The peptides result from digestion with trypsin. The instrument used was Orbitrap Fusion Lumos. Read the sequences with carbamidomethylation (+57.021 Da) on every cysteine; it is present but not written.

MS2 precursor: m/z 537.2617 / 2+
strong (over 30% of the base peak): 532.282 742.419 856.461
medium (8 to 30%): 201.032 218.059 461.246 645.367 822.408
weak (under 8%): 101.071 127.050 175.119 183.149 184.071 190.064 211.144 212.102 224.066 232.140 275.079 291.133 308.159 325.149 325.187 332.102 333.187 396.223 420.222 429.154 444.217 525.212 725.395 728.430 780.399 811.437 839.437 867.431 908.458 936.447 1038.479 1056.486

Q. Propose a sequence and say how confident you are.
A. GCNPLAQTGR (confident)

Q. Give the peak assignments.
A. Q immonium (101.071); y1 (175.119); int PL-CO (183.149); a2 (190.064); int PL (211.144); int NP (212.102); b2 (218.059); y2 (232.140); int CN (275.079); int NPL (325.187); b3 (332.102); y3 (333.187); int NPLA (396.223); y8-NH3++ (420.222); b4 (429.154); y4-NH3 (444.217); y4 (461.246); b5-NH3 (525.212); y5 (532.282); y6 (645.367); y7-NH3 (725.395); y7 (742.419); y8-NH3 (839.437); y8 (856.461)

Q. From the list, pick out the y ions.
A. y1, y2, y3, y4, y5, y6, y7 and y8.

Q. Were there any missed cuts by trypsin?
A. No missed sites.

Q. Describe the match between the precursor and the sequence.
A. The calculated m/z is 537.2615, so the error is +0.4 ppm.

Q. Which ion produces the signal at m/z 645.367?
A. Ion: y6. m/z: 645.367. Corresponds to the last 6 residues (LAQTGR), charge 1+.